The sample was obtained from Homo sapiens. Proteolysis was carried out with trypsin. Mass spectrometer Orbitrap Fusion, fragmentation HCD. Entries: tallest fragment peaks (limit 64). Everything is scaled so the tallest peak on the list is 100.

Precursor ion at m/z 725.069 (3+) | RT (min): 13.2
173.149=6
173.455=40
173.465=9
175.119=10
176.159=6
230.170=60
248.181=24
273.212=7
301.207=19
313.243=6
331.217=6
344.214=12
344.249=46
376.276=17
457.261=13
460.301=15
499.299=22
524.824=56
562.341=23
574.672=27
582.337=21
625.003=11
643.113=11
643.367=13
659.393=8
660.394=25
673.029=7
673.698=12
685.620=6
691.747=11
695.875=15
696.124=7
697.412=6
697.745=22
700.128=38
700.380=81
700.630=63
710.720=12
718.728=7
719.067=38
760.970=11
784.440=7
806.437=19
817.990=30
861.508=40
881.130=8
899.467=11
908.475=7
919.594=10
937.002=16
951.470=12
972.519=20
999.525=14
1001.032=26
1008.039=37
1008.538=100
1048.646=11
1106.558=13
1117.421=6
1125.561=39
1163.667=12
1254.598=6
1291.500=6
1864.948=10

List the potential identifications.
(tmt)-AC(triox)SNK(tmt)DEK(tmt)GEK(tmt)
ID confidence: 90%

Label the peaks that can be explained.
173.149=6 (?)
173.455=40 (?)
173.465=9 (?)
175.119=10 (?)
176.159=6 (?)
230.170=60 (whole tag)
248.181=24 (?)
273.212=7 (a1)
301.207=19 (b1)
313.243=6 (?)
331.217=6 (?)
344.214=12 (?)
344.249=46 (?)
376.276=17 (y1)
457.261=13 (?)
460.301=15 (y4^2)
499.299=22 (?)
524.824=56 (y5^2)
562.341=23 (y3)
574.672=27 (y9^3)
582.337=21 (y6^2)
625.003=11 (y10^3)
643.113=11 (?)
643.367=13 (?)
659.393=8 (?)
660.394=25 (?)
673.029=7 (?)
673.698=12 (?)
685.620=6 (?)
691.747=11 (?)
695.875=15 (?)
696.124=7 (?)
697.412=6 (?)
697.745=22 (?)
700.128=38 (?)
700.380=81 (?)
700.630=63 (?)
710.720=12 (?)
718.728=7 (?)
719.067=38 (prec-H2O^3)
760.970=11 (y7^2)
784.440=7 (?)
806.437=19 (b8^2)
817.990=30 (y8^2)
861.508=40 (y9^2)
881.130=8 (?)
899.467=11 (b10^2)
908.475=7 (?)
919.594=10 (y4)
937.002=16 (y10^2)
951.470=12 (?)
972.519=20 (?)
999.525=14 (?)
1001.032=26 (?)
1008.039=37 (?)
1008.538=100 (?)
1048.646=11 (y5)
1106.558=13 (?)
1117.421=6 (?)
1125.561=39 (b6)
1163.667=12 (y6)
1254.598=6 (b7)
1291.500=6 (?)
1864.948=10 (?)